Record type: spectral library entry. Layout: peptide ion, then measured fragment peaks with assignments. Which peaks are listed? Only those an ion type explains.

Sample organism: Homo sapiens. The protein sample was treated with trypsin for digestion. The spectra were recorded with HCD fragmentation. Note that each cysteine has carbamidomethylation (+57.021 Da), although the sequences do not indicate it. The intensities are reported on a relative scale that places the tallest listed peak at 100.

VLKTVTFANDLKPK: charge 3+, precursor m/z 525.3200
• 120.083 73 <imm. F>
• 129.104 100 <y1-H2O+>
• 147.114 13 <y1+>
• 173.130 7 <int TV-CO>
• 185.167 98 <a2+>
• 201.126 12 <int TV>
• 213.162 38 <b2+>
• 226.157 16 <y2-H2O+>
• 242.188 12 <int LK>
• 244.168 79 <y2+>
• 249.127 7 <int TF>
• 485.349 45 <y4+>
• 600.378 22 <y5+>
• 697.393 14 <y6-NH3+>
• 714.422 63 <y6+>
• 785.465 39 <y7+>
Certainty: firm